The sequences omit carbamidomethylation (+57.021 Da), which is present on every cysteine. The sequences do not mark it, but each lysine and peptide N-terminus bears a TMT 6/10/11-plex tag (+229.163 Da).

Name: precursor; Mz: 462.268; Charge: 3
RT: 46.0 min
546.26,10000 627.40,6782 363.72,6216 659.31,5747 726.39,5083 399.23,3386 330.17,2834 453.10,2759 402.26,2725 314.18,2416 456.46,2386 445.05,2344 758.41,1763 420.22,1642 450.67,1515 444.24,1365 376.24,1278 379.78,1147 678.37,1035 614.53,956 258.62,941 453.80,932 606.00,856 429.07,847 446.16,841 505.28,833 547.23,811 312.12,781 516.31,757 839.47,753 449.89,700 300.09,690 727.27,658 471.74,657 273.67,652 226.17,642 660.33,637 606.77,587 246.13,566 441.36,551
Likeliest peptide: TAPQVLFSHR
Match confidence: firm
Competing matches: nothing close
Formula: C60[13C]4H102N17[15N]O16 | Monoisotopic mass: 1383.7826 Da | Bonds covered: 8 of 9 | Taxon: Homo sapiens | Precursor neutral mass: 1383.782 Da | Stretches of unproven order: T1-A2
Peak assignments: y2 (312.12), y3 (399.23), y4 (546.26), y4 2+ (273.67), y5 (659.31), y5 2+ (330.17), y6 (758.41), y6 2+ (379.78), y7 2+ (444.24), b2 (402.26), b4 (627.40), b4 2+ (314.18), b5 (726.39), b5 2+ (363.72), b6 (839.47), b6 2+ (420.22), b9 2+ (606.00), prec-H2O 3+ (456.46), y4 M+1 (547.23), y5 M+1 (660.33), b5 M+1 (727.27)

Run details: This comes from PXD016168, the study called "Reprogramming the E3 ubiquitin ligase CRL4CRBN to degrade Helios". Organism: Homo sapiens. enzyme=trypsin. The instrument was Orbitrap Fusion Lumos, and the fragmentation method was CID. Expect fragment mass errors of up to 0.5 m/z.